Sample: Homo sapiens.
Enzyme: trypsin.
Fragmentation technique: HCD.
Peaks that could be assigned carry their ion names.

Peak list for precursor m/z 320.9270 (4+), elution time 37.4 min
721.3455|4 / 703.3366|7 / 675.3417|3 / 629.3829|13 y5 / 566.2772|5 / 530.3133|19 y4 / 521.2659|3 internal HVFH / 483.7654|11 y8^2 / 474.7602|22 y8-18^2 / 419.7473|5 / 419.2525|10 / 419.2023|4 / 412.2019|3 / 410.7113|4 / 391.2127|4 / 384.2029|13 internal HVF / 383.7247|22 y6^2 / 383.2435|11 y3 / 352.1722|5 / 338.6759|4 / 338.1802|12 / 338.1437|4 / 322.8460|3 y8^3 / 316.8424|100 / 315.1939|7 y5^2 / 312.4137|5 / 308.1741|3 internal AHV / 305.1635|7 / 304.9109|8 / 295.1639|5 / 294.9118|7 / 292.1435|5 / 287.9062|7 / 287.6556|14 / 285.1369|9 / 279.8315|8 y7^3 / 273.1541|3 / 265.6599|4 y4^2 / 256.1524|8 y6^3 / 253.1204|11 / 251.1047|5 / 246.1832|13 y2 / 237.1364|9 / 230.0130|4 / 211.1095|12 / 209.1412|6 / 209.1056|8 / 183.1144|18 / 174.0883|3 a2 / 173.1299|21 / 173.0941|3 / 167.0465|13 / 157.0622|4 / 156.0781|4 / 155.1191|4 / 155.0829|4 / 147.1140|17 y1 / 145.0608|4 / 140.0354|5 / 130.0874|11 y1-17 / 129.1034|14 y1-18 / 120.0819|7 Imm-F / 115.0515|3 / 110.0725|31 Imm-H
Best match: NSLEAHVFHVK (very strong, 99%)
PTMs: none | Formula: C58H89N17O16 | Error: +9.0 ppm | Share of listed intensity explained: 39% | Source protein: Heat shock 70 kDa protein 6 (HSPA6, P17066) | Taxon: Homo sapiens | Observed mass: 1279.679 Da | Order taken from the database: N1-L3